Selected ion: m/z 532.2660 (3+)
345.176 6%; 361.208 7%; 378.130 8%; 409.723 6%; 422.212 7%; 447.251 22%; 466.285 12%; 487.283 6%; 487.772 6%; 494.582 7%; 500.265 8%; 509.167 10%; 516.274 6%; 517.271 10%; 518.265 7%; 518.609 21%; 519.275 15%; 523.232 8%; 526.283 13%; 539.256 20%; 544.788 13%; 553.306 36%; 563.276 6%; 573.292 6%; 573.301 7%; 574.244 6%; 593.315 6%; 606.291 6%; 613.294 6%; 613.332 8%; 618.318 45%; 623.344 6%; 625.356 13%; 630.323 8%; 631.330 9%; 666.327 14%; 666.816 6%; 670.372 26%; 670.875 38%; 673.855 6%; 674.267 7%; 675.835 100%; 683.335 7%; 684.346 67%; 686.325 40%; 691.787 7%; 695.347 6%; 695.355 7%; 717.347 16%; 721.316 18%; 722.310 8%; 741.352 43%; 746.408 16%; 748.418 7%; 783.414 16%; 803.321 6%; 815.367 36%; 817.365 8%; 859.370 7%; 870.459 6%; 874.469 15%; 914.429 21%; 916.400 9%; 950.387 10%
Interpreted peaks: 378.130 -> int. DFD | 487.283 -> y8 2+ | 509.167 -> int. MDFD | 544.788 -> y9 2+ | 618.318 -> y5 | 666.816 -> y11-H2O 2+ | 675.835 -> y11 2+ | 721.316 -> b6 | 741.352 -> y12 2+ | 746.408 -> y6 | 874.469 -> y7
Proposed sequence: IMDFDVQKDQVTR
Confidence in the match: confident
Theoretical neutral mass: 1593.7821 Da | Mass error: -3.7 ppm | Explained intensity: 29% | Bond coverage: 7 of 12

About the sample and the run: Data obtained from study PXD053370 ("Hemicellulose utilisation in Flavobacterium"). The sample analysed here came from Flavobacterium sp. F52. Conditions of this sample: strain: DSM2064 (UW101); material: whole cells; medium: minimal A medium with glucose. Cleaved with trypsin. Mass spectrometer used: Orbitrap Fusion.